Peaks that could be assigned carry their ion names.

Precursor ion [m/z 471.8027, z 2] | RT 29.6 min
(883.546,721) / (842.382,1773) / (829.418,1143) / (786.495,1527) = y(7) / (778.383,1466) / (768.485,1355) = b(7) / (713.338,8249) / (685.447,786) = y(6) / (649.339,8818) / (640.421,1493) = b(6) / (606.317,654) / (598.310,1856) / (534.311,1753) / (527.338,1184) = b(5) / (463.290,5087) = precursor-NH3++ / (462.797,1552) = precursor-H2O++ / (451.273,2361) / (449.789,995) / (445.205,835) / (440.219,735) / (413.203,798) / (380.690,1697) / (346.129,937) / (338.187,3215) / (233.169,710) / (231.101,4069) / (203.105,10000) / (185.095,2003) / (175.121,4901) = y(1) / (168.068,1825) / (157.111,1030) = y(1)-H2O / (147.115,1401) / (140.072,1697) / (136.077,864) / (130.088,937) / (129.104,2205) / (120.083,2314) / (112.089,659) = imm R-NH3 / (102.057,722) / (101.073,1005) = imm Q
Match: RTVVALQR 0.99
PTMs: none
Calculated monoisotopic mass: 941.5770 Da
Bond coverage: 5 of 7
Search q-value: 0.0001
Source protein: DNA polymerase I (polA, A0AAW9K2K1)
Residues: 383-390
Observed mass: 941.591 Da
Apparently also in the isolation window: TEDM(+15.99)IYR [z=2] - b(2) at 231.101, y(2) at 338.187, b(3) at 346.129, y(3) at 451.273, y(4) at 598.310, y(5) at 713.338, y(6) at 842.382

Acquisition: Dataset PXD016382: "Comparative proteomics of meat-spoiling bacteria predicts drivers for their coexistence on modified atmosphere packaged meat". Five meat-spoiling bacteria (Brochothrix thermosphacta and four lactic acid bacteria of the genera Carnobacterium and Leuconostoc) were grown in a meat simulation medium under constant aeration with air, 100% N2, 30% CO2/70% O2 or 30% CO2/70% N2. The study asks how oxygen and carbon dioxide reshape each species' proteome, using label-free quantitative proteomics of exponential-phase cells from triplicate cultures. Sample details: material: bacterial cells; medium: meat simulation medium; time: exponential growth phase. Proteolytic enzyme: trypsin. Spectra from Q Exactive HF-X, fragmentation method HCD.